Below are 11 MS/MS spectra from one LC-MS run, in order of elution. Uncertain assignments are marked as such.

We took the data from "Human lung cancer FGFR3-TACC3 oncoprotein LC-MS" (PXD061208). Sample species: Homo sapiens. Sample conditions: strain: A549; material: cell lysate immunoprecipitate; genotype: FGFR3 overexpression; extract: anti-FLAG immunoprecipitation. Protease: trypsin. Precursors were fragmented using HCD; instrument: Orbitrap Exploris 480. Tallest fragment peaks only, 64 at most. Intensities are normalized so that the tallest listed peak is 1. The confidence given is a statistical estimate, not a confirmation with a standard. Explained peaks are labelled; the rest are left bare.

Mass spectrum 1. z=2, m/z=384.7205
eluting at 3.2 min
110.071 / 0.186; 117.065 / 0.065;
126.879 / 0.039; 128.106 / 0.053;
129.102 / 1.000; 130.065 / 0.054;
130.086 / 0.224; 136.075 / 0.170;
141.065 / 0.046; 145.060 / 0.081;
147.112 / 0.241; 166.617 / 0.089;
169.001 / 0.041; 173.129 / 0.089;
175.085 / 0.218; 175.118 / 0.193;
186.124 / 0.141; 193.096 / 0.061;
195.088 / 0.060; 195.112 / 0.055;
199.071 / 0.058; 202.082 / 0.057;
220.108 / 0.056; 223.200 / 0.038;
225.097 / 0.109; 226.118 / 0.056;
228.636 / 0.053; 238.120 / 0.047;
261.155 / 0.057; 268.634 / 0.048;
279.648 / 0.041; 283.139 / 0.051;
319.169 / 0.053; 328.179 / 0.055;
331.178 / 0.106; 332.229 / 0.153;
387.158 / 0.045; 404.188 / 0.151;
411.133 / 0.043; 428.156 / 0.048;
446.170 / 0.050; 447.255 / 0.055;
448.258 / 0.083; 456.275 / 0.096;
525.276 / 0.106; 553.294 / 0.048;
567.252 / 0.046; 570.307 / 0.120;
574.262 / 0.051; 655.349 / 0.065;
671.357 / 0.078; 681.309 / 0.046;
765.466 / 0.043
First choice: unassigned

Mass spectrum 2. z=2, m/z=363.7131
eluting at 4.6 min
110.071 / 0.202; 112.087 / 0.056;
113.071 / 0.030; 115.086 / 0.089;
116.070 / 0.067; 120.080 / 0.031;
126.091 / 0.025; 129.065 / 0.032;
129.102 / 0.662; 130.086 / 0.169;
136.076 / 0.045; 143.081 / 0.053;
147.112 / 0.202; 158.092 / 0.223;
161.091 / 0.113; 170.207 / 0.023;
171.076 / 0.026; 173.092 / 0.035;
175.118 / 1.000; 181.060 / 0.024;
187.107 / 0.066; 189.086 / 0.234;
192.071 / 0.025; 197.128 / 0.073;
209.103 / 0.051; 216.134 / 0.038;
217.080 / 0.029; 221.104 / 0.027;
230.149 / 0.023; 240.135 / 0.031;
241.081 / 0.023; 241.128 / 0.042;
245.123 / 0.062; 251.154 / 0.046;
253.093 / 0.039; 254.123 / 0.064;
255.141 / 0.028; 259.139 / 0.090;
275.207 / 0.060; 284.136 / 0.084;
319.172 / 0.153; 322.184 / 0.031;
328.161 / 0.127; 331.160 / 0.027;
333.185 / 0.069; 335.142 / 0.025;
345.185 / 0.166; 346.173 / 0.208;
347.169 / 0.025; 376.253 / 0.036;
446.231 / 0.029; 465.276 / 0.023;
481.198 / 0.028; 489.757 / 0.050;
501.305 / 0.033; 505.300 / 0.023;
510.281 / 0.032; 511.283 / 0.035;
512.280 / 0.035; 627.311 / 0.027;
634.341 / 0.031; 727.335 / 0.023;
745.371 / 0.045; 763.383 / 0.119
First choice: not identified

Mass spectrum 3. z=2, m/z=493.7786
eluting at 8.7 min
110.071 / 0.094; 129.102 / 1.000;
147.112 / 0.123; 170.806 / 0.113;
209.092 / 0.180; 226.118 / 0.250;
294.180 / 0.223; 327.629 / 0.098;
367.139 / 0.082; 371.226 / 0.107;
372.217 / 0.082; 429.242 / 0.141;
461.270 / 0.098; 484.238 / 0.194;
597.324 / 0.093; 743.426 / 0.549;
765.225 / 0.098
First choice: unknown

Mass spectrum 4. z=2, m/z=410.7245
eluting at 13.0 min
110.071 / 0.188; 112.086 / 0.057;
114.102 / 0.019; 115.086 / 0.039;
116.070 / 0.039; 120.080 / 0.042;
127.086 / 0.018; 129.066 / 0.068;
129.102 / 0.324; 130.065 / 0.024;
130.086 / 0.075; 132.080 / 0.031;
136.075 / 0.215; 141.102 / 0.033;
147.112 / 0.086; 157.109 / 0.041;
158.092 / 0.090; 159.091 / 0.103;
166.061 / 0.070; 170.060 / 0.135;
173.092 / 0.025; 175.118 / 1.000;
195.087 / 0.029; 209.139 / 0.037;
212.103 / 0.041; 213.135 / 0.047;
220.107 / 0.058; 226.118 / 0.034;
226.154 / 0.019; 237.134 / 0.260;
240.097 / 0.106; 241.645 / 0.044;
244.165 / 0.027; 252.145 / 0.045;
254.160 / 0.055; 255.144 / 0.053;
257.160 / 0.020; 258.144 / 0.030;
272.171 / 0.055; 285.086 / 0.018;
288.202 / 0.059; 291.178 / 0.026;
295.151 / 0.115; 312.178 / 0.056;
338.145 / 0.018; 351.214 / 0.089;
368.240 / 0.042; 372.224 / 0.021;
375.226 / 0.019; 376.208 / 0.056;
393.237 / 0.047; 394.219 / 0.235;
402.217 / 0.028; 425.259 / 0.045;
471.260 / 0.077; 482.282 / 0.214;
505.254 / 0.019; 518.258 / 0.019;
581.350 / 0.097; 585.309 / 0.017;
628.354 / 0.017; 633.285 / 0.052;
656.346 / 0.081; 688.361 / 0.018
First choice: no peptide assigned

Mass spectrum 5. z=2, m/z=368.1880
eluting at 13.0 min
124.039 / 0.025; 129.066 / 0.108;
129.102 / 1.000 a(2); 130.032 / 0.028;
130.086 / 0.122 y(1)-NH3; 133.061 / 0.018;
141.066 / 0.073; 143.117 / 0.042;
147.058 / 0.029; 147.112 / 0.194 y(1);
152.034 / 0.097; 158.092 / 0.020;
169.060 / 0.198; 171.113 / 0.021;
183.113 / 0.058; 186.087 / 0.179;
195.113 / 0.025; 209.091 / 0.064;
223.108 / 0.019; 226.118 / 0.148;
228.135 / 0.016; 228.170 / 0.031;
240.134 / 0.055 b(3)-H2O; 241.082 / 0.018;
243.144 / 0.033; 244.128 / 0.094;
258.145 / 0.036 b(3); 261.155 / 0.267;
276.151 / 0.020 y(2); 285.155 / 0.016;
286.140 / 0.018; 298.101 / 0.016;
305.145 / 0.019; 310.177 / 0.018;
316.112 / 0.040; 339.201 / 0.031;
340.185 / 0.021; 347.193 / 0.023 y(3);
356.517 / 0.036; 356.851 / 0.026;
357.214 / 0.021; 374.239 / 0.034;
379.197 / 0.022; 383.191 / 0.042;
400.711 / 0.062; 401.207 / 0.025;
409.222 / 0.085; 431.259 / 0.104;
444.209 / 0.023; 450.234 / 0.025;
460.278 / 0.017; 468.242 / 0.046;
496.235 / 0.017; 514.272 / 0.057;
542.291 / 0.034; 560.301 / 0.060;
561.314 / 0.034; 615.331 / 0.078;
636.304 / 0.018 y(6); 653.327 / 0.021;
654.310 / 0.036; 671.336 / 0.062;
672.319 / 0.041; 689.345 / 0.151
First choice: VGTMAEK - low
Likely interfering peptide: GQVKEEGINK (3+, m/z 367.87): b(2) 186.087, y(2) 261.155, b(3) 285.155, y(3) 374.239, y(4) 431.259, b(5) 542.291, y(5) 560.301, b(6) 671.336, y(6) 689.345

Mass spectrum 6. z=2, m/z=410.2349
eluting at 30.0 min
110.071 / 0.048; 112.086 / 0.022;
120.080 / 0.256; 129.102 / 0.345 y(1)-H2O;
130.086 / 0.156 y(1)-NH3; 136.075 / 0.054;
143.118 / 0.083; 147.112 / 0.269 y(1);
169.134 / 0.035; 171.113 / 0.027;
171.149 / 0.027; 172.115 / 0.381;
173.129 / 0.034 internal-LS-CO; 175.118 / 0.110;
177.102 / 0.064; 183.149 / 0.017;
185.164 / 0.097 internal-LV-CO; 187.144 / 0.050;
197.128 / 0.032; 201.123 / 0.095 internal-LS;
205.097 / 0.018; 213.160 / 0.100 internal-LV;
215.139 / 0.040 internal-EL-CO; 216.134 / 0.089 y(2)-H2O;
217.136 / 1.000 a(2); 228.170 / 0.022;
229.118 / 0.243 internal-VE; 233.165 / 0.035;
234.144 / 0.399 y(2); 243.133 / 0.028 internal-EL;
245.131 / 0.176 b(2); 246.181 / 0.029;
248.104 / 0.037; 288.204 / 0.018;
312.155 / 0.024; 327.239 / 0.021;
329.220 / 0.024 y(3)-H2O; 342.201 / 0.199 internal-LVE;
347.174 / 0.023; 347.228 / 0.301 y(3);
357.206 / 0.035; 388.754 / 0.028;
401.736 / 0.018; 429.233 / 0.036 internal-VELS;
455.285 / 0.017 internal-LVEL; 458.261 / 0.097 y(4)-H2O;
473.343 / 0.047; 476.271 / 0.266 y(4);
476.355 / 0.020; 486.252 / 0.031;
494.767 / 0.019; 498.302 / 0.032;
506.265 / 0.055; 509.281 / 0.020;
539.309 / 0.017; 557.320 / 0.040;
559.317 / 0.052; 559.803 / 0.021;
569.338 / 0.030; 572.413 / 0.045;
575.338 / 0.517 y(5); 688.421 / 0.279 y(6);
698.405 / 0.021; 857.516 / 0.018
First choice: MLVELSK - fairly high
Share of listed intensity explained: 71%
Protein match: T-complex protein 1 subunit delta (CCT4, P50991)

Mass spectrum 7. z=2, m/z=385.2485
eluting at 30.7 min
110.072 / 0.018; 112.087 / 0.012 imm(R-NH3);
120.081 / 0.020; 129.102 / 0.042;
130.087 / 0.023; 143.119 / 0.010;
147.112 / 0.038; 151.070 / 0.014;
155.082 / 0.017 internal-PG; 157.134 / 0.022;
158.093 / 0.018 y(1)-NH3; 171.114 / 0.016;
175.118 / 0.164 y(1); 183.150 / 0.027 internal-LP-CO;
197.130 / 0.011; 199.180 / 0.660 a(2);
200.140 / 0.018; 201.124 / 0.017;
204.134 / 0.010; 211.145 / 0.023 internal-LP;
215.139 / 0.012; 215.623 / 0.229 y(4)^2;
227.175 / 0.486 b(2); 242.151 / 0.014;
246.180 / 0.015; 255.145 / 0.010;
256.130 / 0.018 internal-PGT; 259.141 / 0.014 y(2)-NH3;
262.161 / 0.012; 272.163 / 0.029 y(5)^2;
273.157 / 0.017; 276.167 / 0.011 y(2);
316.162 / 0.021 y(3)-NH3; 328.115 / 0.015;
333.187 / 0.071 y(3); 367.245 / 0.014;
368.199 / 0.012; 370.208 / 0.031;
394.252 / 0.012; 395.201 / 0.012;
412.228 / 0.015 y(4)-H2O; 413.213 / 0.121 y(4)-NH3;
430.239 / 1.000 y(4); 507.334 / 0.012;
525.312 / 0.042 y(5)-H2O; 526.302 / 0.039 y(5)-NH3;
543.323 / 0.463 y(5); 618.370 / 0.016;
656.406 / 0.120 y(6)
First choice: LLLPGTR - fairly high
Share of listed intensity explained: 89%
Protein match: Mitochondrial mRNA pseudouridine synthase RPUSD3 (RPUSD3, Q6P087)

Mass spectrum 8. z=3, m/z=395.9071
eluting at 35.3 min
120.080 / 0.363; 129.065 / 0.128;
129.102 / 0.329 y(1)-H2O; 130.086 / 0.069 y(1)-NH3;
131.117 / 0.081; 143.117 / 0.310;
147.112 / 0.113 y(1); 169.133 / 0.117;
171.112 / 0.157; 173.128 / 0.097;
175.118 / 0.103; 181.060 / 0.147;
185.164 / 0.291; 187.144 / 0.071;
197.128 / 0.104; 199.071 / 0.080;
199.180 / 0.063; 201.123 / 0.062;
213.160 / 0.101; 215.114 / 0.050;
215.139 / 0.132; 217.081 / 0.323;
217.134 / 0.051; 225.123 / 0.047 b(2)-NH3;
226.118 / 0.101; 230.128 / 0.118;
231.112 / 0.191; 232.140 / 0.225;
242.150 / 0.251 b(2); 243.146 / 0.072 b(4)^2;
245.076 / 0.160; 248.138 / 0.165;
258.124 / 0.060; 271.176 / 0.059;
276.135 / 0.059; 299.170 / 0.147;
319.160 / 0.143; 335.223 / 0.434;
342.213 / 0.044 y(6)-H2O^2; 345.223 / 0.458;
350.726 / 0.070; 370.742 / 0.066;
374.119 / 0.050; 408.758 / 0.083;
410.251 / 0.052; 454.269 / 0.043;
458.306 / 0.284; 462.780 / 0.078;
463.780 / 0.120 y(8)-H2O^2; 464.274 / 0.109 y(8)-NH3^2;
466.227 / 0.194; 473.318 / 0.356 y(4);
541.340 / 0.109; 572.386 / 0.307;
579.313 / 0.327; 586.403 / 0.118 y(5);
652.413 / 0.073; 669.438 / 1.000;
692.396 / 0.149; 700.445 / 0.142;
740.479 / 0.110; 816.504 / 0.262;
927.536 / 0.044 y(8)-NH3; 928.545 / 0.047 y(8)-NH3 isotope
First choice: QLSRDIGRLK - medium

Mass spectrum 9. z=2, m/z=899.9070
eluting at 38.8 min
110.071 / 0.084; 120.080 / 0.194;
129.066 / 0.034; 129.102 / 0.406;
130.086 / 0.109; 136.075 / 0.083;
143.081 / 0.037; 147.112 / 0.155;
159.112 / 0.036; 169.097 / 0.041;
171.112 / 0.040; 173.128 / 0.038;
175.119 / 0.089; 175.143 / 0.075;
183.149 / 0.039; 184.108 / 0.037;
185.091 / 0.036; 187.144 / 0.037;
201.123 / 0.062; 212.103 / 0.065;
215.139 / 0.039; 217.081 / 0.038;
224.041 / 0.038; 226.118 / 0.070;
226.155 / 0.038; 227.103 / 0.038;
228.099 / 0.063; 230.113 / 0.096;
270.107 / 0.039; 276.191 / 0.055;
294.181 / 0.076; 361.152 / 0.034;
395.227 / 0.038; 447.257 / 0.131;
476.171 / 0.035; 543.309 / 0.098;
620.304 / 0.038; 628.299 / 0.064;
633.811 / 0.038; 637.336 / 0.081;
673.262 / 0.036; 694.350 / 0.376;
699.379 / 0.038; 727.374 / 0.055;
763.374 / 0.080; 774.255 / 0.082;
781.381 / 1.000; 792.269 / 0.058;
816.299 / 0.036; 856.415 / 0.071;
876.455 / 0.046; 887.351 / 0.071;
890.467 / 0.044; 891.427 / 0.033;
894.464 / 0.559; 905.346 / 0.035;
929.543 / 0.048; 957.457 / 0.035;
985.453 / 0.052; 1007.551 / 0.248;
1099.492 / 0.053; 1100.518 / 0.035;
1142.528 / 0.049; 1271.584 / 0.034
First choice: unassigned

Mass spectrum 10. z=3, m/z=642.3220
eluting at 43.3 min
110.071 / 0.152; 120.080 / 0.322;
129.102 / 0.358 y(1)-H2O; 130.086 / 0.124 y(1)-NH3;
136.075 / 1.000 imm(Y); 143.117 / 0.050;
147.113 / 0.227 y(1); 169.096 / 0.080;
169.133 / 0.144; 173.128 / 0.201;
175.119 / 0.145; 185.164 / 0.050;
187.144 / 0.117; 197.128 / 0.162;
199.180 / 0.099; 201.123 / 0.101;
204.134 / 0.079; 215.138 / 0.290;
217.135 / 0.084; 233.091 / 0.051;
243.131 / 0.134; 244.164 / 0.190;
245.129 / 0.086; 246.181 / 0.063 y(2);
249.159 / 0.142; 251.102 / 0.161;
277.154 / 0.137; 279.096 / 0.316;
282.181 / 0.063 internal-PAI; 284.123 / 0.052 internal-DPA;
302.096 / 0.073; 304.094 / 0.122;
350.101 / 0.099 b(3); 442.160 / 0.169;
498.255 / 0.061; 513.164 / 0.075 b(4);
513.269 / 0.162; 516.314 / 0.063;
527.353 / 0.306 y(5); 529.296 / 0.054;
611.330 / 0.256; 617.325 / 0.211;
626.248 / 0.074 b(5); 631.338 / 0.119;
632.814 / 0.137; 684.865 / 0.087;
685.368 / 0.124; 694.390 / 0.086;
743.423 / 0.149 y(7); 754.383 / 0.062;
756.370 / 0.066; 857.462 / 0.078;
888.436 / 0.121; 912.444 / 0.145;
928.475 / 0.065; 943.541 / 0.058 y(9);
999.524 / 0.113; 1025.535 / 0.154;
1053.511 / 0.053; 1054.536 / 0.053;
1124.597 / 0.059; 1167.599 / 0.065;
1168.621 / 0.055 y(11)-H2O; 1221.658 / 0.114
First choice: SDM(ox)YILNESLTDPAIVK - high
Share of listed intensity explained: 30%
Protein match: Exosome complex component 10 (EXOSC10, Q01780)

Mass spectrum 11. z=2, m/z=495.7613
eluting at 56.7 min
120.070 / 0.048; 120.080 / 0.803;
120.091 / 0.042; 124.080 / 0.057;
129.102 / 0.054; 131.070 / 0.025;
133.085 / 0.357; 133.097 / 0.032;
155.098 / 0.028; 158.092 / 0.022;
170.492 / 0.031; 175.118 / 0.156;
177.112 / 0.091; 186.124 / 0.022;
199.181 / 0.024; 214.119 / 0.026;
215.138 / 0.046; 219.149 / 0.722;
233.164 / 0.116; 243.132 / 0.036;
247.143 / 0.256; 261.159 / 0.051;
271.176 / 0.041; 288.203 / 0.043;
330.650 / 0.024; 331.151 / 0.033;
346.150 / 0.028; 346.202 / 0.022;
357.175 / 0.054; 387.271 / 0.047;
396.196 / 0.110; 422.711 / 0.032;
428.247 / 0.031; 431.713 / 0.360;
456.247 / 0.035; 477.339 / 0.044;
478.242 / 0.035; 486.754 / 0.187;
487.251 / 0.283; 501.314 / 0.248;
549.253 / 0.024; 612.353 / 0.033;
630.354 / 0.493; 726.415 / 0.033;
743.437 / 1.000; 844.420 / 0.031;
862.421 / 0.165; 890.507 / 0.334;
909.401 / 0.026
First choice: unassigned
Some peaks fit a peptide that may have been co-isolated: VFLENVIR (2+, m/z 495.29): y(1) 175.118, b(2) 247.143, y(2) 288.203, y(3) 387.271, y(4) 501.314, y(5) 630.354, y(6) 743.437, y(7) 890.507